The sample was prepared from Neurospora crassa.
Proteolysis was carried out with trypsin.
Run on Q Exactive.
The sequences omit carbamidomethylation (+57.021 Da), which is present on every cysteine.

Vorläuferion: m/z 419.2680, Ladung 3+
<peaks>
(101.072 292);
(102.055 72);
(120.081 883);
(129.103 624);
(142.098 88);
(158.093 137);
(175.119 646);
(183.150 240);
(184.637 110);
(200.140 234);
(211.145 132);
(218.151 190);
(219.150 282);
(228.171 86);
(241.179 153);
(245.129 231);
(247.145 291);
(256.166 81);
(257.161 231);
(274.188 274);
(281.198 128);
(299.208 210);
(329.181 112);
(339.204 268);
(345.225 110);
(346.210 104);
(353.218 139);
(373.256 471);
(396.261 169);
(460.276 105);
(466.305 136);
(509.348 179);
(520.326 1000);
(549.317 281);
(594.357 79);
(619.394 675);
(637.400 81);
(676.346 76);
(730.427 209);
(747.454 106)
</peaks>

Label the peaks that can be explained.
175.119 is y1 | 274.188 is y2 | 373.256 is y3 | 520.326 is y4 | 619.394 is y5 | 747.454 is y6 | 200.140 is b2 | 299.208 is b3 | 396.261 is b4 | 509.348 is b5 | 637.400 is b6 | 158.093 is y1-NH3 | 257.161 is y2-NH3 | 730.427 is y6-NH3 | 281.198 is b3-H2O | 183.150 is internal PL-CO | 211.145 is internal PL | 219.150 is internal VF-CO | 228.171 is internal KV | 247.145 is internal VF | 339.204 is internal PLQ | 101.072 is immonium Q | 120.081 is immonium F

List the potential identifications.
AKVPLQVFVVR (99%)

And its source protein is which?
aspartyl aminopeptidase (NCU00122, Q7RYK7), residues 460 to 470.

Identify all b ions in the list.
b2, b3, b4, b5 and b6.

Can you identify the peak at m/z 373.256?
At m/z 373.256: y3, corresponding to the last 3 residues (VVR), charge 1+.